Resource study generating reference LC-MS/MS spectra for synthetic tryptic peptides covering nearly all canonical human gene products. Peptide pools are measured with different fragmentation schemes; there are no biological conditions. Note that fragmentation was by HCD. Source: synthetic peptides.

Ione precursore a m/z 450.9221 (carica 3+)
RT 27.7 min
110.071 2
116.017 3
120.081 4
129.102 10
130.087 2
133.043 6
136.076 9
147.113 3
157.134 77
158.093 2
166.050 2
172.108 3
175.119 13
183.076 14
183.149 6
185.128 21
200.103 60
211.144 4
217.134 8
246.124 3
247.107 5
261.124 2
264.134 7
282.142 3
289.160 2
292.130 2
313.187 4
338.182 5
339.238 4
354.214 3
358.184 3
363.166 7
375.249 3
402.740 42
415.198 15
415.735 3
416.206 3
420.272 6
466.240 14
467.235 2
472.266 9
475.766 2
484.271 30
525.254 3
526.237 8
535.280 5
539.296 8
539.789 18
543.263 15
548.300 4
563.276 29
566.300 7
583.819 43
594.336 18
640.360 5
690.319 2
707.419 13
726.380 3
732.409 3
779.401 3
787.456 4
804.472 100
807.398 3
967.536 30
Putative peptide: ALAQYPLKQYR
Probability correct: 99%
PTMs: none
Formula: C63H99N17O16
Calculated mass: 1349.7456 Da
Precursor mass error: -0.8 ppm
Matched intensity: 73%
Cleavages seen: 10 of 10
Measured neutral mass: 1349.744 Da
Residues the ladder does not order: none
Peak identities: 804.472 -> y6 | 157.134 -> a2 | 200.103 -> AQ internal | 583.819 -> y9++ | 402.740 -> y6++ | 484.271 -> y7++ | 967.536 -> y7 | 185.128 -> b2 | 594.336 -> y4 | 539.789 -> y8-NH3++ | 466.240 -> y3 | 707.419 -> y5 | 175.119 -> y1 | 136.076 -> imm Y | 264.134 -> QY-CO internal | 363.166 -> AQY internal | 183.149 -> PL-CO internal | 338.182 -> y2 | 640.360 -> y10++ | 313.187 -> LAQ internal | 548.300 -> y8++ | 339.238 -> PLK internal | 211.144 -> PL internal | 354.214 -> y5++ | 172.108 -> AQ-CO internal | 261.124 -> YP internal | 292.130 -> QY internal | 158.093 -> y1-NH3 | 289.160 -> y4-NH3++